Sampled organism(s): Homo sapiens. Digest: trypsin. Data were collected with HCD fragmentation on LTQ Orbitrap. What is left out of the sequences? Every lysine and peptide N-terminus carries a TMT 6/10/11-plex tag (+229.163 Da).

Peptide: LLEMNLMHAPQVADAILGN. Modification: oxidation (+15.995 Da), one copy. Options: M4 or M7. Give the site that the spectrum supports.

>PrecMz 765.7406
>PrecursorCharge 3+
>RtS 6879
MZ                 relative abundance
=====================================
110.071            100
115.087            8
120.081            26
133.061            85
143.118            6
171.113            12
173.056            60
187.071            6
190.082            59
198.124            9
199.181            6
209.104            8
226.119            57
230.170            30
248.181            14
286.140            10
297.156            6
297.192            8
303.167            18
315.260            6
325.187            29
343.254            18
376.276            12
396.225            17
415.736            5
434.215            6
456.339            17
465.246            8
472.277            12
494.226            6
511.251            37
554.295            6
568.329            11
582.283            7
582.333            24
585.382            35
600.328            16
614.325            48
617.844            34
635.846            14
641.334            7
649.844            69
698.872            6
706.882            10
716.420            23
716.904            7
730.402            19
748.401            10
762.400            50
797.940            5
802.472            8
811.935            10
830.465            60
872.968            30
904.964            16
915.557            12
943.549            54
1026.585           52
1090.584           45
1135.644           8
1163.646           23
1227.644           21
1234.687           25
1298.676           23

M7 bears the modification, and the peptide is LLEMNLM[+15.9949]HAPQVADAILGN. A fit to b4 at 716.420, b5 at 830.465 and b6 at 943.549 is obtained with M7 and not with M4.

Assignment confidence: 99%
Annotated peaks: 133.061 y1 | 190.082 y2 | 303.167 y3 | 343.254 b1 | 456.339 b2 | 585.382 b3 | 716.420 b4 | 830.465 b5 | 943.549 b6 | 1090.584 b7 | 1227.644 b8 | 614.325 b8^2 | 1298.676 b9 | 649.844 b9^2 | 762.400 b11^2 | 811.935 b12^2 | 904.964 b14^2 | 173.056 y2-NH3 | 286.140 y3-NH3 | 1026.585 b7-CH4SO | 1163.646 b8-CH4SO | 1234.687 b9-CH4SO | 641.334 b9-NH3^2 | 315.260 a1 | 802.472 a5 | 915.557 a6 | 143.118 int VA-CO | 171.113 int VA | 187.071 int AD | 198.124 int PQ-CO | 209.104 int HA | 226.119 int PQ | 297.156 int APQ | 325.187 int PQV | 396.225 int APQV | 434.215 int HAPQ | 511.251 int PQVAD | 110.071 imm. H | 230.170 cleaved tag